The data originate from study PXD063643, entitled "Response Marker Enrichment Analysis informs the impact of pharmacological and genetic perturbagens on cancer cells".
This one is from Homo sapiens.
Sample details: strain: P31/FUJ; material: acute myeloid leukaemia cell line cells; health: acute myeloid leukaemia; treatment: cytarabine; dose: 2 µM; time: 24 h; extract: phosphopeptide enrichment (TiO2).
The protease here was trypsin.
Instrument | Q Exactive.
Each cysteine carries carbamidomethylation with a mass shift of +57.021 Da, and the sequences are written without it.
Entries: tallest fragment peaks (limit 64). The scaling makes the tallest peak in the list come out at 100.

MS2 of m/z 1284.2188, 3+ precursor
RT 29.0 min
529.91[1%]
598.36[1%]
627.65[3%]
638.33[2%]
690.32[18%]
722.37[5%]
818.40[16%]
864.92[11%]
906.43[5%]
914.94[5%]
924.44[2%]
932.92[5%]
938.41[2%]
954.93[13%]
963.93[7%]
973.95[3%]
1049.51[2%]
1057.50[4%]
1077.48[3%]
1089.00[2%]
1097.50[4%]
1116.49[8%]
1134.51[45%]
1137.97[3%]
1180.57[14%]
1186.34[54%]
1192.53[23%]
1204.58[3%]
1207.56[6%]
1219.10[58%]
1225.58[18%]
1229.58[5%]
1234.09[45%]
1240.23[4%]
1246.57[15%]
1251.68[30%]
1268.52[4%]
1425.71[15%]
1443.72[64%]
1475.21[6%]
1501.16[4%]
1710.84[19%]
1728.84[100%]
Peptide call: KTS[Phospho]IKS[Phospho]HMSGS[Phospho]PGPGGSNTAPSTPVIGGSDKPGMEEK
Probability correct: 15%
Also possible: KTS[Phospho]IKSHMS[Phospho]GS[Phospho]PGPGGSNTAPSTPVIGGSDKPGMEEK 10%; KT[Phospho]SIKS[Phospho]HMSGS[Phospho]PGPGGSNTAPSTPVIGGSDKPGMEEK 10%; KT[Phospho]SIKSHMS[Phospho]GS[Phospho]PGPGGSNTAPSTPVIGGSDKPGMEEK 5%
The fragments leave the site open.
Neutral mass: 3849.635 Da
Marked peaks for the first candidate: 690.32 is y6 | 818.40 is y7 | 1077.48 is y10 | 1134.51 is y11 | 1443.72 is y14 | 1728.84 is y17 | 864.92 is y17^2+ | 1234.09 is y26^2+ | 638.33 is b5 | 1116.49 is y11-H2O | 1229.58 is y12-H2O | 1425.71 is y14-H2O | 1710.84 is y17-H2O | 1225.58 is y26-NH3^2+